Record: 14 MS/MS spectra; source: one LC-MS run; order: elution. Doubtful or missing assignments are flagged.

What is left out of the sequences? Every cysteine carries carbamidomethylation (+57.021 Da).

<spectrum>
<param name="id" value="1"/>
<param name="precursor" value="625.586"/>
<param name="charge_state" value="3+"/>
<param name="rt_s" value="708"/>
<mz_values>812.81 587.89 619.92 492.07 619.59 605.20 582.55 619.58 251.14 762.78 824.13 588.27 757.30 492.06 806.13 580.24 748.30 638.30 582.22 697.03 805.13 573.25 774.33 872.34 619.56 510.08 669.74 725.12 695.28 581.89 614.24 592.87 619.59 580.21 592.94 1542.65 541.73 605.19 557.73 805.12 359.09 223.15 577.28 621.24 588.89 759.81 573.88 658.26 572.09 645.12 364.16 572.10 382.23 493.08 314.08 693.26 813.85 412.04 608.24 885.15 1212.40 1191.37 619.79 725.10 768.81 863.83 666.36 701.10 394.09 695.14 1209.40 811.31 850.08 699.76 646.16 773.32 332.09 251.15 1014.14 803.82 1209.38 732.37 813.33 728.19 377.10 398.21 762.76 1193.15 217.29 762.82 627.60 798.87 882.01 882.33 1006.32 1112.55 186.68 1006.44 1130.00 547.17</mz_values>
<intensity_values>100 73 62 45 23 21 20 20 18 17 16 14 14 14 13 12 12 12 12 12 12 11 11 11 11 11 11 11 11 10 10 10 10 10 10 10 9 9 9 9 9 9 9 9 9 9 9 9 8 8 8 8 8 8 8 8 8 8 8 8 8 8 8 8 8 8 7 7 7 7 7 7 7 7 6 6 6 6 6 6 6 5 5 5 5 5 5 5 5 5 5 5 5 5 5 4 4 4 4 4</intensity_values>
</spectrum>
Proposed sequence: IHTGEKPY[+79.9663]ECSECGK
Est. probability: 15%
Other possibilities: IHTGTRPY[+79.9663]ECSECGK [5%]; LHTGEKPY[+79.9663]ECSECGK [5%]
Precursor neutral mass: 1873.736 Da
Identified fragments, assuming the first:
- 223.15: a2
- 251.15: b2
- 364.16: y3
- 580.24: y5
- 587.89: y14 3+
- 592.94: p-H3PO4 3+
- 605.20: y9 2+
- 619.59: p-H2O 3+
- 619.92: p-NH3 3+
- 666.36: b6
- 803.82: y13-H2O 2+
- 812.81: y13 2+
- 872.34: y14-H2O 2+
- 1006.44: b8
- 1191.37: y9-H2O
- 1209.40: y9

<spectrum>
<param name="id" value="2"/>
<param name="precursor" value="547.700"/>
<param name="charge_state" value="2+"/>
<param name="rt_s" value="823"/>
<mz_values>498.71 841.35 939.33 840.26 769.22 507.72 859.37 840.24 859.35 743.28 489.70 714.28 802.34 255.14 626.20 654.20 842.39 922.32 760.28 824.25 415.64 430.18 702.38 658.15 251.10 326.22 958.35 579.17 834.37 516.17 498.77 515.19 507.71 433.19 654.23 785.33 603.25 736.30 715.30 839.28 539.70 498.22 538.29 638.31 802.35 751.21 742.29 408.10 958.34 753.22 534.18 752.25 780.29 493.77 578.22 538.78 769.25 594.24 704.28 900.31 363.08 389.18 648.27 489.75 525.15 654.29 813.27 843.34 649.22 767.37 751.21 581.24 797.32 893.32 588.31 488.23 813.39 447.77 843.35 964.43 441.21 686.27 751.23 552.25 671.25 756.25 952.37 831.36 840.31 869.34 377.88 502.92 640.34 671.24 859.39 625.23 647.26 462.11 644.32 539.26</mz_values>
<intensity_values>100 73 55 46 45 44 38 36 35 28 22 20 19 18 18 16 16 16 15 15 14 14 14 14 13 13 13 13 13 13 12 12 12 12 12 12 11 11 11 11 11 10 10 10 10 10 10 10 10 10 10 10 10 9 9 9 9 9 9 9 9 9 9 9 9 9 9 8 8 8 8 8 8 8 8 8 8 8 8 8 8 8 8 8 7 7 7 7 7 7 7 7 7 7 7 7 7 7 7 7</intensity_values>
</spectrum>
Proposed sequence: HGS[+79.9663]YEDAVH
Est. probability: 99%
Taxon: Homo sapiens
Precursor neutral mass: 1093.385 Da
Termini: one end was not made by the enzyme
Residues whose order the peaks leave open: H1-G2, S3-Y4
Identified fragments:
- 255.14: y2
- 430.18: y8-H3PO4 2+
- 441.21: y4
- 498.71: p-H3PO4 2+
- 525.15: b4
- 552.25: y5-H2O
- 626.20: a5
- 654.20: b5
- 671.24: b6-H3PO4
- 715.30: y6-H2O
- 742.29: b7-H3PO4
- 751.21: b6-H2O
- 769.22: b6
- 802.34: y7-H3PO4
- 840.26: b7
- 841.35: b8-H3PO4
- 859.35: y8-H3PO4
- 900.31: y7
- 939.33: b8

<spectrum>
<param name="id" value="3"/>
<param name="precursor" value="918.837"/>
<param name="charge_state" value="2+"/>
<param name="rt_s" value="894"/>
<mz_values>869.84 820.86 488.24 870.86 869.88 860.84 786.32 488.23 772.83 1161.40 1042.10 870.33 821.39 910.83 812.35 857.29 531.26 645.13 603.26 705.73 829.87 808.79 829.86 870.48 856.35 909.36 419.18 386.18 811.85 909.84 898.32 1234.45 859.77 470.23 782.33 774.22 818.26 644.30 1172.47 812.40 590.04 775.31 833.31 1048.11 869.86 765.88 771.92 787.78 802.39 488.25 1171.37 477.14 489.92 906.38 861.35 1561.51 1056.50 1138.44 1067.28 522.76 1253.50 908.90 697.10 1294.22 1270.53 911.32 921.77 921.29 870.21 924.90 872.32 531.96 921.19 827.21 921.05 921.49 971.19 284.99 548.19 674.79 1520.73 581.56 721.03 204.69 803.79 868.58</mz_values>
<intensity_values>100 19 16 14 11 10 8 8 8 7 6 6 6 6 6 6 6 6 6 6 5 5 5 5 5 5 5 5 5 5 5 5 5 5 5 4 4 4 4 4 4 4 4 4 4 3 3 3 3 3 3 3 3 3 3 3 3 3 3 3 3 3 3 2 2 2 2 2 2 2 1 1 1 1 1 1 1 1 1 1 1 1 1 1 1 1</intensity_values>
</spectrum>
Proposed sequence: no reliable match
Precursor neutral mass: 1835.659 Da

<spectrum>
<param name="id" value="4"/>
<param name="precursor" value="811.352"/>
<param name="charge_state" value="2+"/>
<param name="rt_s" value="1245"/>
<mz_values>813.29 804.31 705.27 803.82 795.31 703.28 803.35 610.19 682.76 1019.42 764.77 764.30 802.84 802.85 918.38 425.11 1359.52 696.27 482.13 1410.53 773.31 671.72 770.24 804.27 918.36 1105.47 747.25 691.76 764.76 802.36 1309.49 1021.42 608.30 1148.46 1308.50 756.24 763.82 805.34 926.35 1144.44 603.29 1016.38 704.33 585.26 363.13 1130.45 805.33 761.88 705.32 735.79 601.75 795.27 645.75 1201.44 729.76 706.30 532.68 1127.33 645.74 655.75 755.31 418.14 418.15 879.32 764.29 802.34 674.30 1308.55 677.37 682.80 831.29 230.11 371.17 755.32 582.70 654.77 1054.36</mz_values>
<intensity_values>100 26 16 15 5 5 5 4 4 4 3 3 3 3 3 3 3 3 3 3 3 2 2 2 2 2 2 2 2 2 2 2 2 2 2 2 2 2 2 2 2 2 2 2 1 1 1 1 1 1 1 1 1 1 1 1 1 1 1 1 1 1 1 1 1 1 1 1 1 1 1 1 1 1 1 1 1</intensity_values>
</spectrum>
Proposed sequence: IVTCETNTGEVY[+79.9663]R
Est. probability: 99%
Taxon: Homo sapiens
Precursor neutral mass: 1620.689 Da
Termini: one end was not made by the enzyme
Residues whose order the peaks leave open: I1-V2, G9-E10, Y12-R13
Identified fragments:
- 418.15: y2
- 585.26: b5-H2O
- 603.29: b5
- 645.75: y10-H2O 2+
- 696.27: y11-H2O 2+
- 703.28: y5
- 704.33: b6
- 705.27: y11 2+
- 802.34: p-H2O 2+
- 802.84: p-NH3 2+
- 803.35: p-NH3 2+ isotope
- 804.31: y6
- 918.38: y7
- 1019.42: y8
- 1105.47: b10
- 1130.45: y9-H2O
- 1148.46: y9
- 1308.50: y10

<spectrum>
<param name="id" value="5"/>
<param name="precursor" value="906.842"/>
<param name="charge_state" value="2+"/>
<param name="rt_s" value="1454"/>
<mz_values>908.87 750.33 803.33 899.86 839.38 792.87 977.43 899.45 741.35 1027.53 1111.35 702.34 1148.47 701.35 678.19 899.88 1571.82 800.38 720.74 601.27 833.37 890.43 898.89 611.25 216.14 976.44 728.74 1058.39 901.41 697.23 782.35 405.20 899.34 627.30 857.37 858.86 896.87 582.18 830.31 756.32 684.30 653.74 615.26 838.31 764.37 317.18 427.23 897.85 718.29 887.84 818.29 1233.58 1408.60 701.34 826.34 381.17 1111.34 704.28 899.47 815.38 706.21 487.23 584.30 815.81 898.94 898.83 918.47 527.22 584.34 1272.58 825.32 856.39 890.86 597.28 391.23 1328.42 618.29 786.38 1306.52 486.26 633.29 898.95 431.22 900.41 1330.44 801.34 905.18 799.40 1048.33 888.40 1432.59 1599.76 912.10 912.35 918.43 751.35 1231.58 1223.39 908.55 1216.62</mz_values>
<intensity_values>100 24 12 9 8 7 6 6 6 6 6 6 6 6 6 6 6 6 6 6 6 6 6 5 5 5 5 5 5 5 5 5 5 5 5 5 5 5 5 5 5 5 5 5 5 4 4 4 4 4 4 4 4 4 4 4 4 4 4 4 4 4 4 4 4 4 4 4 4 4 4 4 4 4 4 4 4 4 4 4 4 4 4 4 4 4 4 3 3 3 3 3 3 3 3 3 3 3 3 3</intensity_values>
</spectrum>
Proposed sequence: unknown
Precursor neutral mass: 1811.669 Da

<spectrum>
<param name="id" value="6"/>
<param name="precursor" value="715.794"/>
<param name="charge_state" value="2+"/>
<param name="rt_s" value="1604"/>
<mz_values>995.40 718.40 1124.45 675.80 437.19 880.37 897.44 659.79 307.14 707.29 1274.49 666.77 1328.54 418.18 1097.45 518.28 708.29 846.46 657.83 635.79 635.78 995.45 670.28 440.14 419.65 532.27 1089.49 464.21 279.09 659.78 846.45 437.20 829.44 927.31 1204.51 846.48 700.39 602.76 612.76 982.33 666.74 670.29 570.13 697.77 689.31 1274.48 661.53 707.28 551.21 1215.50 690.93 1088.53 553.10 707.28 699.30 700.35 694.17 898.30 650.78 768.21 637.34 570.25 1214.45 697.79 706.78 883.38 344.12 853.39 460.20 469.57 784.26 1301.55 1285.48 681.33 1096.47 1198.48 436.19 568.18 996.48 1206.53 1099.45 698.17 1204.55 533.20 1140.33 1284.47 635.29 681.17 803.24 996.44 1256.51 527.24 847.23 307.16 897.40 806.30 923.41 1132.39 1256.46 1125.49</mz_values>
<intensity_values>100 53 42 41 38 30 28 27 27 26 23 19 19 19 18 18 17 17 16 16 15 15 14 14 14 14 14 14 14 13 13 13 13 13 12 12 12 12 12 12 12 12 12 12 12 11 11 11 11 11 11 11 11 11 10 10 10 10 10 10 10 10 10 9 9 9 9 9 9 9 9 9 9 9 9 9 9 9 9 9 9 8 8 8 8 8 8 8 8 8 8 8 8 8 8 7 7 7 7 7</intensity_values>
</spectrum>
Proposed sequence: RIY[+79.9663]GFYDECK
Est. probability: 50%
Other possibilities: RIYGFY[+79.9663]DECK [45%]
Precursor neutral mass: 1429.573 Da
Identified fragments, assuming the first:
- 307.14: y2
- 418.18: y3-H2O
- 436.19: y3
- 533.20: y4-H2O
- 551.21: y4
- 570.25: b4
- 699.30: b5-H2O
- 706.78: p-H2O 2+
- 707.28: p-NH3 2+
- 880.37: b6
- 995.40: b7
- 1124.45: b8
- 1256.46: y9-H2O
- 1274.48: y9
- 1284.47: b9
- 1285.48: b9 isotope

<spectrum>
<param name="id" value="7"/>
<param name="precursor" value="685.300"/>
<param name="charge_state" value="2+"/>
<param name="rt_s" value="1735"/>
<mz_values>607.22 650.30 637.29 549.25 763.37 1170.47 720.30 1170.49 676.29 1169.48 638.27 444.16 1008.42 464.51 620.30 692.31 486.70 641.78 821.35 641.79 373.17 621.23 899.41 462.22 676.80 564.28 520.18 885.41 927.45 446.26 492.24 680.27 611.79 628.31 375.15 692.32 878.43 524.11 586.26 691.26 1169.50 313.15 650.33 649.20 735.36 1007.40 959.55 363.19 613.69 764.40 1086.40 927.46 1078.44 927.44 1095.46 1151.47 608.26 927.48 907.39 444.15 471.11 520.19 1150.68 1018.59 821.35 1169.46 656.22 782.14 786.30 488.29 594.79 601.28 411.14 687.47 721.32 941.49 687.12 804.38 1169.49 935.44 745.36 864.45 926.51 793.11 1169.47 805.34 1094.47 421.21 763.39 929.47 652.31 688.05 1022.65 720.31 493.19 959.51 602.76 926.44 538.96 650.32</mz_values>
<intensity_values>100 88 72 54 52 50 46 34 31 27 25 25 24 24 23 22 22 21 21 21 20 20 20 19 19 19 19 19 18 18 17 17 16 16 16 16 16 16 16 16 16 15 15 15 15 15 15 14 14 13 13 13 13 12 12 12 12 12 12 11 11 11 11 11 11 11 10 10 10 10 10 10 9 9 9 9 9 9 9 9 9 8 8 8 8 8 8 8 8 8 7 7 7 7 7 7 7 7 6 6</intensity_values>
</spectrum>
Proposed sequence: SIY[+79.9663]YITGESKE
Est. probability: 98%
Precursor neutral mass: 1368.585 Da
Termini: one end was not made by the enzyme
Residues whose order the peaks leave open: G7-E8, S9-E11
Identified fragments:
- 363.19: y3
- 444.15: b3
- 520.19: internal-IY[+79.9663]Y
- 549.25: y5
- 602.76: b10-H2O 2+
- 607.22: b4
- 641.79: y10 2+
- 650.30: y6
- 676.29: p-H2O 2+
- 720.30: b5
- 745.36: y7-H2O
- 763.39: y7
- 821.35: b6
- 926.44: y8
- 1007.40: b8
- 1151.47: y9-H2O
- 1169.48: y9

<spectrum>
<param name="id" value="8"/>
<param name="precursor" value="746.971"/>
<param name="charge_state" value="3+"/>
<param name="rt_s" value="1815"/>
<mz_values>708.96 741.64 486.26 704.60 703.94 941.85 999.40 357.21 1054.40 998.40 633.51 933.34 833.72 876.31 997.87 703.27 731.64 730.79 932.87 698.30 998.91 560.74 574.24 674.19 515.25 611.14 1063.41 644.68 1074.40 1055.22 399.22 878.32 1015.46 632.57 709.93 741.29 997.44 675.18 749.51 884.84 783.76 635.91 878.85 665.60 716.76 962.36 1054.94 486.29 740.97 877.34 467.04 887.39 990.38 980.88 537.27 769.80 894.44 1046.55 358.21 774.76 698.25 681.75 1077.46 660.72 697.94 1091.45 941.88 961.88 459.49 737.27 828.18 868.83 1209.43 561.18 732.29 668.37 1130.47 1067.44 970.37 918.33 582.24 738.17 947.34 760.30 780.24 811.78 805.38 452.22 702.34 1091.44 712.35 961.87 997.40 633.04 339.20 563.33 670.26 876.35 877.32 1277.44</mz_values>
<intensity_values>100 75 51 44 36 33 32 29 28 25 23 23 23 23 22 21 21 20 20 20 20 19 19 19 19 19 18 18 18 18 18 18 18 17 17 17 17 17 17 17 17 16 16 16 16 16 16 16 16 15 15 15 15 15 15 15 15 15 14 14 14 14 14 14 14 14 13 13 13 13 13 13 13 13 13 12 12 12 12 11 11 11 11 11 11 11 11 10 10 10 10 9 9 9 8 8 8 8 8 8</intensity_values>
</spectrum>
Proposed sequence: DKLESEMEDAY[+79.9663]HEHQANL
Est. probability: 85%
Taxon: Homo sapiens
Precursor neutral mass: 2237.891 Da
Termini: one end was not made by the enzyme
Residues whose order the peaks leave open: D1-K2, S5-D9, Y11-Q15
Identified fragments:
- 339.20: b3-H2O
- 357.21: b3
- 486.26: b4
- 740.97: p-H2O 3+
- 741.29: p-NH3 3+
- 760.30: y12-H2O 2+
- 877.32: y14 2+
- 933.34: y15-NH3 2+
- 941.85: y15 2+
- 961.87: b15 2+
- 997.40: b16 2+
- 998.40: y16 2+
- 1054.40: b17 2+
- 1074.40: y8-NH3
- 1077.46: b9
- 1091.44: y8
- 1130.47: b10-H2O

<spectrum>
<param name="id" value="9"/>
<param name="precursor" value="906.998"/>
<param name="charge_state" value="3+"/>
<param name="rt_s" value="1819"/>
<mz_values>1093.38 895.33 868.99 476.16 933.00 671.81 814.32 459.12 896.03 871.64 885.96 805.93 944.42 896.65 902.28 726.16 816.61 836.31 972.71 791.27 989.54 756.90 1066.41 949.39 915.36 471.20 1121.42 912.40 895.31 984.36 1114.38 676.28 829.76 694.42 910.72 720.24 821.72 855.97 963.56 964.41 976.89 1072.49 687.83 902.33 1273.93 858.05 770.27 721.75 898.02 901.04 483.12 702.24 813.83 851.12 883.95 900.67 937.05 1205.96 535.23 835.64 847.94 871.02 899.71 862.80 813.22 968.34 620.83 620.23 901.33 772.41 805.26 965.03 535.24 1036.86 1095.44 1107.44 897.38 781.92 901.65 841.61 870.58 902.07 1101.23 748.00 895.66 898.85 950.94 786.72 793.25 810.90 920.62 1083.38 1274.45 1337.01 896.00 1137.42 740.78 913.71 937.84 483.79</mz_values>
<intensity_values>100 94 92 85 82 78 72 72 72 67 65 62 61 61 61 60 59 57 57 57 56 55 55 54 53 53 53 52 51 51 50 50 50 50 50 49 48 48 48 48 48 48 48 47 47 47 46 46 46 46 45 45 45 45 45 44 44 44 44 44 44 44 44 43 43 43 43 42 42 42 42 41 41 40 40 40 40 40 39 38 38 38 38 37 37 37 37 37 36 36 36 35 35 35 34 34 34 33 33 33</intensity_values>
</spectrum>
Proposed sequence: unidentified
Precursor neutral mass: 2717.972 Da

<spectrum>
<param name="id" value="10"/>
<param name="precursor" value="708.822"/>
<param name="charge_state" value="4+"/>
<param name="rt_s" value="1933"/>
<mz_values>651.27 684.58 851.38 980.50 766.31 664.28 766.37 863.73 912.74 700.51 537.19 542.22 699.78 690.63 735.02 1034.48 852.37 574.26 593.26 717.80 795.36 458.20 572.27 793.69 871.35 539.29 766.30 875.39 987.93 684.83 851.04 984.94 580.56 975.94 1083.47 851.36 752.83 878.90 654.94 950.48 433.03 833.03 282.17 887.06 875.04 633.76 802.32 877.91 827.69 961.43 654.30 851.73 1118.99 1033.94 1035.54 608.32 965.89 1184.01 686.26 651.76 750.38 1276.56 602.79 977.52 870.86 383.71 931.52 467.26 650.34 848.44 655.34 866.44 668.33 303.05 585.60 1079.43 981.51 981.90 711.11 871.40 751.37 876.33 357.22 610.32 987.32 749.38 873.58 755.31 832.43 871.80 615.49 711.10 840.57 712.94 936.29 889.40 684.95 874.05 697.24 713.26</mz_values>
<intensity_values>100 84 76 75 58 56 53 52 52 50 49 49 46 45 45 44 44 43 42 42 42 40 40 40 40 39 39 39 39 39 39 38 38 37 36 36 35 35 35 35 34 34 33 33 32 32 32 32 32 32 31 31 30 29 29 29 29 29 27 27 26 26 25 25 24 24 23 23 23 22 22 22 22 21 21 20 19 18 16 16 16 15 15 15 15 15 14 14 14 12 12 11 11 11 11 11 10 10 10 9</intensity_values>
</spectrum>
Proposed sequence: PLAGQEAVVDLHADDSRISEDET[+79.9663]ER
Est. probability: 25%
Other possibilities: PLAGQEAVVDLHADDSRIS[+79.9663]EDETER [20%]; PLAGQEAVVDLHADDS[+79.9663]RISEDETER [15%]
Precursor neutral mass: 2831.259 Da
Identified fragments, assuming the first:
- 357.22: internal-SRI
- 467.26: b5
- 580.56: y14 3+
- 651.27: y10 2+
- 699.78: y11-H2O 2+
- 749.38: b8-NH3
- 752.83: y13-H3PO4 2+
- 766.30: y12 2+
- 766.37: b15 2+
- 848.44: b9-NH3
- 851.04: y22 3+
- 851.38: y22 3+ isotope
- 877.91: y15-H3PO4 2+
- 980.50: b10
- 984.94: y17-H3PO4 2+
- 1033.94: y17 2+
- 1034.48: y18-H3PO4 2+
- 1083.47: y18 2+
- 1118.99: y19 2+

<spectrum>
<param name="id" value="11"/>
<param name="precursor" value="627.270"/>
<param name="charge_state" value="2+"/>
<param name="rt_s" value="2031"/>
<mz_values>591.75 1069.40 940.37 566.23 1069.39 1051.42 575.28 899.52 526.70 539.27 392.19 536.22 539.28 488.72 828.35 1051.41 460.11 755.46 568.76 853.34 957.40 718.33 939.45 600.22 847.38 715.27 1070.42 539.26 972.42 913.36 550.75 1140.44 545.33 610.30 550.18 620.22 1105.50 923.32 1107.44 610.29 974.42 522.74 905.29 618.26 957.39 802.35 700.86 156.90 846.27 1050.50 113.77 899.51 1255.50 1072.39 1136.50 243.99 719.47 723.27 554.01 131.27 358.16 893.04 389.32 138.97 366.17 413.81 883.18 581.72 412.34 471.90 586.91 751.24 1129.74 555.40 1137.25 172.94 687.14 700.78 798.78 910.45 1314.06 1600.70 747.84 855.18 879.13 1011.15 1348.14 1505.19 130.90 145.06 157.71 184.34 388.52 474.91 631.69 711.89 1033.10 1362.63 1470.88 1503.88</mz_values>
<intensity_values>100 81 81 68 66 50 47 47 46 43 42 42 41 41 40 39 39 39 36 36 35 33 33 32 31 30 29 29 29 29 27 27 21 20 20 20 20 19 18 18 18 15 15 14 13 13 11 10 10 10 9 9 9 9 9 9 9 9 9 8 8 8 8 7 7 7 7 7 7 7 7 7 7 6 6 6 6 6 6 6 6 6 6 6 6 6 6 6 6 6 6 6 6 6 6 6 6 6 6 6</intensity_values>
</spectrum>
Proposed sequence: ALESY[+79.9663]AFNMK
Est. probability: 99%
Precursor neutral mass: 1252.525 Da
Termini: one end was not made by the enzyme
Residues whose order the peaks leave open: N8-M9
Identified fragments:
- 392.19: y3
- 460.11: internal-ESY[+79.9663]
- 526.70: y8-NH3 2+
- 539.27: y4
- 591.75: y9 2+
- 610.30: y5
- 618.26: p-H2O 2+
- 715.27: b6
- 853.34: y6
- 923.32: y7-NH3
- 940.37: y7
- 1051.41: y8-H2O
- 1069.40: y8
- 1107.44: b9

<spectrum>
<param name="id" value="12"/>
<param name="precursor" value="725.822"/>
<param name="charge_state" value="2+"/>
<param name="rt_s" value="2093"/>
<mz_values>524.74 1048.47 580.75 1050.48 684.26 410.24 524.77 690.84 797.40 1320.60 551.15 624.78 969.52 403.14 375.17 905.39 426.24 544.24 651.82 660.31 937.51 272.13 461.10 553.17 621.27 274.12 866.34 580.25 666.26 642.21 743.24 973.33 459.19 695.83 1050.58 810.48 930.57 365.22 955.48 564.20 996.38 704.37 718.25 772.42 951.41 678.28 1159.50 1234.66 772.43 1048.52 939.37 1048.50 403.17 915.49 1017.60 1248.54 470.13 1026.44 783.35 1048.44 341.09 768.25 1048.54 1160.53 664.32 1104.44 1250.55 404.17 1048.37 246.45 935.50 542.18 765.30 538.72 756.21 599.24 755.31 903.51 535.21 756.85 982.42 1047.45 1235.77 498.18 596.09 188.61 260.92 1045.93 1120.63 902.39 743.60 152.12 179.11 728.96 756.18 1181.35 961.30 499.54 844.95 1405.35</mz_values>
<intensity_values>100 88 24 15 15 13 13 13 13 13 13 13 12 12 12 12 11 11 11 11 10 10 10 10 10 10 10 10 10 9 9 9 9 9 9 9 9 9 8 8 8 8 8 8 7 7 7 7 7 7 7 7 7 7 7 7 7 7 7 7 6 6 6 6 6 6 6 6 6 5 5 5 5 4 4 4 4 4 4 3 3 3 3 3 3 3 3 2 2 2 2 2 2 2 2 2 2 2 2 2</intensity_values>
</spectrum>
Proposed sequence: MAAEPY[+79.9663]ETIAFK
Est. probability: 99%
Taxon: Homo sapiens
Precursor neutral mass: 1449.629 Da
Termini: one end was not made by the enzyme
Residues whose order the peaks leave open: M1-A2, E7-T8, A10-K12
Identified fragments:
- 274.12: b3
- 365.22: y3
- 470.13: internal-EPY[+79.9663]
- 524.74: y8 2+
- 580.25: y9-H2O 2+
- 580.75: y9-NH3 2+
- 624.78: y10 2+
- 684.26: internal-PY[+79.9663]ETI
- 743.24: b6
- 951.41: y7
- 973.33: b8
- 1048.47: y8
- 1159.50: y9-H2O
- 1248.54: y10

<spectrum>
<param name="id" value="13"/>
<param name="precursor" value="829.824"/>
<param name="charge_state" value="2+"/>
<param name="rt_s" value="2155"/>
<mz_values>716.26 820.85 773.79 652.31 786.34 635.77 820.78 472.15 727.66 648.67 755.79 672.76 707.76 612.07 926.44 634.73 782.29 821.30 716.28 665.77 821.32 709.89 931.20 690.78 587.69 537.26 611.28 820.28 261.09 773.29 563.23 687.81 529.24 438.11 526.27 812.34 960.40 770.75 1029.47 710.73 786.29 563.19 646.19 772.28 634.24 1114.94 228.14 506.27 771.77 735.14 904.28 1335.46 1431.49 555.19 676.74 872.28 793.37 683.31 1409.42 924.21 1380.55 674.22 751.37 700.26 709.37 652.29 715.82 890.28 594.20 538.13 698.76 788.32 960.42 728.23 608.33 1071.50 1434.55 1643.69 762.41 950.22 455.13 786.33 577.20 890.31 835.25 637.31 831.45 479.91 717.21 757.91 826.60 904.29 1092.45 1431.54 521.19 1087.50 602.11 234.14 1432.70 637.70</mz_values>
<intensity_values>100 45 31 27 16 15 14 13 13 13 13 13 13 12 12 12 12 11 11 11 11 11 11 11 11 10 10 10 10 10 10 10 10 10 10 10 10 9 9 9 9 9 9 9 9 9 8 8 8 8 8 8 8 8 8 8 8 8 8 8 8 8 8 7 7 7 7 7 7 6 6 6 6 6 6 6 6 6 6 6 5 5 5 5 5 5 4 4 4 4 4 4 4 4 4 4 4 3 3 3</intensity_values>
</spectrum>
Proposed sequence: INPY[+79.9663]MSSPCHIEM
Est. probability: 95%
Taxon: Homo sapiens
Precursor neutral mass: 1657.633 Da
Termini: one end was not made by the enzyme
Residues whose order the peaks leave open: P3-M5, P8-C9, E12-M13
Identified fragments:
- 228.14: b2
- 261.09: y2-H2O
- 455.13: internal-NPY[+79.9663]
- 529.24: y4
- 634.24: b10 2+
- 690.78: b11 2+
- 716.26: y11 2+
- 773.29: y12 2+
- 786.29: b6
- 786.33: y6
- 821.32: p-NH3 2+
- 960.40: y8
- 1380.55: b11
- 1431.54: y11

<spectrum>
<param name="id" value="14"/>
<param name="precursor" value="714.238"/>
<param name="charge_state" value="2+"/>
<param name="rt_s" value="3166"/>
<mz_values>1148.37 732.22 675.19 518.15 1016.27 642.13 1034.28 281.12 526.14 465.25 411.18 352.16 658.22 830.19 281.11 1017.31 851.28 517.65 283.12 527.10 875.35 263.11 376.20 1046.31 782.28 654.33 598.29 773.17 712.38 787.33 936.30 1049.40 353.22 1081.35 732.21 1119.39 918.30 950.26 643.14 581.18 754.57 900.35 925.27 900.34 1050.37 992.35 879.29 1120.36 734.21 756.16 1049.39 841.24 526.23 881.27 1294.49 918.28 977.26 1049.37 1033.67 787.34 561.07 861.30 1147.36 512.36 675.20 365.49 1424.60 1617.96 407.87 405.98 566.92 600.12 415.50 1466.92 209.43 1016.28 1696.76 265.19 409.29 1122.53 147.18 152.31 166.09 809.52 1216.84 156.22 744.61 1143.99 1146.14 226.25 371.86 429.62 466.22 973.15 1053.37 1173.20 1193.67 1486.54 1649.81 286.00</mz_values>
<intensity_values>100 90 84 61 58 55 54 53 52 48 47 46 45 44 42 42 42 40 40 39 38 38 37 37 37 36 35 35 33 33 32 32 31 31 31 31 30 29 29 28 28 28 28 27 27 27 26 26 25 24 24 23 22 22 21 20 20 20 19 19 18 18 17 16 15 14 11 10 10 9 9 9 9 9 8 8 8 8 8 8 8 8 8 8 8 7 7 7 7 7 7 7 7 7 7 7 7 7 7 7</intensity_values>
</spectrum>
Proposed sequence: ES[+79.9663]DDDMGFGLFD
Est. probability: 98%
Precursor neutral mass: 1426.461 Da
Termini: one end was not made by the enzyme
Residues whose order the peaks leave open: E1-D4, F11-D12
Identified fragments:
- 263.11: y2-H2O
- 281.12: y2
- 465.25: internal-FGLF
- 527.10: b4
- 598.29: y5
- 642.13: b5
- 675.19: b6-H3PO4
- 732.21: b7-H3PO4
- 773.17: b6
- 830.19: b7
- 879.29: b8-H3PO4
- 936.30: b9-H3PO4
- 977.26: b8
- 1016.27: b9-H2O
- 1034.28: b9
- 1049.39: b10-H3PO4
- 1147.36: b10

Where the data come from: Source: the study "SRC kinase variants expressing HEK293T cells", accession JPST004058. Sampled organism(s): Homo sapiens. The digesting enzyme was trypsin.